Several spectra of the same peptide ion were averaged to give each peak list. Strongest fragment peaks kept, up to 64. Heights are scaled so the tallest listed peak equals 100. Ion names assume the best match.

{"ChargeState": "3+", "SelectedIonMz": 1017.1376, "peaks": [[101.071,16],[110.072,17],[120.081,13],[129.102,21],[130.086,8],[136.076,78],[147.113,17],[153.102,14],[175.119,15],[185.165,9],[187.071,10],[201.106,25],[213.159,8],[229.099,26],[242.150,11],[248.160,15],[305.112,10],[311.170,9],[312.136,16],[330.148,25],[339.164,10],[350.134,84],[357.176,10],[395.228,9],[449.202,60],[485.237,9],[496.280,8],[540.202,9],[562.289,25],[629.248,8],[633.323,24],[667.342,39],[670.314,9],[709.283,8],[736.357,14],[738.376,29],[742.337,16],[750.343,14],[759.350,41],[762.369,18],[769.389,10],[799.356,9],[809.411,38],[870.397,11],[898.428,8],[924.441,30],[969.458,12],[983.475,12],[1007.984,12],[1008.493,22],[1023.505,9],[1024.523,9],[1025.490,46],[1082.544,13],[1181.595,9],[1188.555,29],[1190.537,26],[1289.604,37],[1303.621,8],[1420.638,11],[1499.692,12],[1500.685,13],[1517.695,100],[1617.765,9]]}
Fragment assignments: [(147.113, "y1"), (248.160, "y2"), (395.228, "y3"), (496.280, "y4"), (667.342, "y6"), (738.376, "y7"), (809.411, "y8"), (924.441, "y9"), (1025.490, "y10"), (1188.555, "y11"), (1289.604, "y12"), (1420.638, "y13"), (1517.695, "y14"), (759.350, "y14^2"), (187.071, "b2"), (350.134, "b3"), (449.202, "b4"), (562.289, "b5"), (633.323, "b6"), (762.369, "b7"), (129.102, "y1-18"), (130.086, "y1-17"), (1499.692, "y14-18"), (750.343, "y14-18^2"), (185.165, "internal VL-28"), (201.106, "internal PM-28"), (213.159, "internal VL"), (229.099, "internal PM"), (312.136, "internal PMT-18"), (330.148, "internal PMT"), (709.283, "internal PMTYTD"), (101.071, "Q immonium"), (120.081, "F immonium"), (136.076, "Y immonium"), (1500.685, "y14-18 isotope")]
Call: DAYVLAEGQN(+0.98)ELQ(+0.98)VPMTYTDAAGNTFTK
Assignment confidence: low
Lower-ranked matches: DAYVLAEGQ(+0.98)N(+0.98)ELQVPMTYTDAAGNTFTK, low
Source protein: Membrane protein insertase YidC (yidC, P25714)
Position in protein: 136-163
Taxon: Escherichia coli

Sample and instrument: organism=Escherichia coli. These are HCD spectra.